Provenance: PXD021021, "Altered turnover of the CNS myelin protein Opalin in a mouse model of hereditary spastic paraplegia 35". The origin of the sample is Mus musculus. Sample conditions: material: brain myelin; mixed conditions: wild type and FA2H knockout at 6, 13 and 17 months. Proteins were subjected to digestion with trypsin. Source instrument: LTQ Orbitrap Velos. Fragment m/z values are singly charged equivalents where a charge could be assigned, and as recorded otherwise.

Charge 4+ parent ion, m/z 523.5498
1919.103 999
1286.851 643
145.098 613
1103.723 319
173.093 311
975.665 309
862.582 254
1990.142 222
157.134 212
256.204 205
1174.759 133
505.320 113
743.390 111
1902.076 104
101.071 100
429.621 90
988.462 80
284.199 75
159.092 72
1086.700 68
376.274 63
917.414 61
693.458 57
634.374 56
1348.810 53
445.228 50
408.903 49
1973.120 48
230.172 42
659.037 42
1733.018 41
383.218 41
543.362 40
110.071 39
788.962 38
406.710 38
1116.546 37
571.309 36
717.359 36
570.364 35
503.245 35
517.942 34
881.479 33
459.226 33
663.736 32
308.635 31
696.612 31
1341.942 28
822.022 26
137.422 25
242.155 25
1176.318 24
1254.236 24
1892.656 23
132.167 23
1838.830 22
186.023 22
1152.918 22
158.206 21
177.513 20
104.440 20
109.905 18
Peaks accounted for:
376.27  y1 +K[TMT6plex]
505.32  y2 +E
862.58  y3 +K[TMT6plex]
975.67  y4 +L
1103.72  y5 +Q
1174.76  y6 +A
1348.81  y7 +C[Propionamide]
788.96  y9++ +LD
1733.02  y10 +R
1919.10  y11 +W
1990.14  y12 +A
173.09  b2 +TA
743.39  b6
459.23  b7++ +C[Propionamide]
988.46  b8 +A
1116.55  b9 +Q
1086.70  y5-NH3
543.36  y5-H2O++
1902.08  y11-NH3
1973.12  y12-NH3
145.10  a2
101.07  immonium Q
159.09  immonium W
230.17  intact tag
Plausible peptides: {"TAWRLDC[Propionamide]AQLK[TMT6plex]EK[TMT6plex]": "confident"}
Calculated mass: 2090.1712 Da | Share of listed intensity explained: 65% | Source protein: 2',3'-cyclic-nucleotide 3'-phosphodiesterase (Cnp, P16330) | Protein positions: 151-163 | Organism: Mus musculus | Precursor neutral mass: 2090.170 Da | Order taken from the database: L5-D6